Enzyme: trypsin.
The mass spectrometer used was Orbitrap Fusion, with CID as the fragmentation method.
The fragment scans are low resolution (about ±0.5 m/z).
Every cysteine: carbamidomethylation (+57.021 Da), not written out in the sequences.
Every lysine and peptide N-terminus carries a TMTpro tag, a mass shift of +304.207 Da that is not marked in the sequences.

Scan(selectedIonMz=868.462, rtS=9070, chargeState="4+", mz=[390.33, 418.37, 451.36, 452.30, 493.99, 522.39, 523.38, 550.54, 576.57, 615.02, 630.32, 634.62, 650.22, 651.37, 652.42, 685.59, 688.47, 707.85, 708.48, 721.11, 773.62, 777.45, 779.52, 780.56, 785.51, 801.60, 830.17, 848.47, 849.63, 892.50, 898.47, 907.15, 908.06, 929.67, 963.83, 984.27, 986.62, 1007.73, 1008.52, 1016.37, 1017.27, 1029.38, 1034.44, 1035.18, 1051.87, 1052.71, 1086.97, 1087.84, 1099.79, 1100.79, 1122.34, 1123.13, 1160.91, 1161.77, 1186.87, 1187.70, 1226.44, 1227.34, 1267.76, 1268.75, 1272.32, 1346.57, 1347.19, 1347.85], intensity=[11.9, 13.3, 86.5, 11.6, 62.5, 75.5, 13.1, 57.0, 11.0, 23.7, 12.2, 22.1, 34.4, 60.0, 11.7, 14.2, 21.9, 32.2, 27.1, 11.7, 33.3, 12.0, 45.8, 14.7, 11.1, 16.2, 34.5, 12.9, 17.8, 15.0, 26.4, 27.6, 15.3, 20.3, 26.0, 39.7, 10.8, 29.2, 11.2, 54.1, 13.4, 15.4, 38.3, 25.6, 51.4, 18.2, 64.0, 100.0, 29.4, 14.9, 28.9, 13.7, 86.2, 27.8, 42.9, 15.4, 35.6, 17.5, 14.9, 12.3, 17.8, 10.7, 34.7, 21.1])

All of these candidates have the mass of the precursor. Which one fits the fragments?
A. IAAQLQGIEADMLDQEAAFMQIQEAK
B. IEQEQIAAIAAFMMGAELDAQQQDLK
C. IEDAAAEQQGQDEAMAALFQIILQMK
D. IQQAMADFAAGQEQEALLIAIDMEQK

A

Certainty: very strong, 99%
Peak assignments: a1 or y4++ (390.33); b1 (418.37); y1 (451.36); y1 13C (452.30); y2 (522.39); y2 13C (523.38); y7++ (576.57); y3 (651.37); y3 13C (652.42); y9++ (685.59); b4 (688.47); y10++ (721.11); y4 (779.52); y4 13C (780.56); y11++ (785.51); b5 (801.60); b13++ (830.17); y12++ (849.63); y5 (892.50); y13++ (907.15); b6 (929.67); y14++ (963.83); b7 (986.62); b16++ (1016.37); y15++ (1029.38); b17++ (1051.87); b18++ or y16++ (1086.97); b8 (1099.79); b8 13C (1100.79); y17++ (1122.34); b19++ (1160.91); y18++ (1186.87); b20++ (1226.44)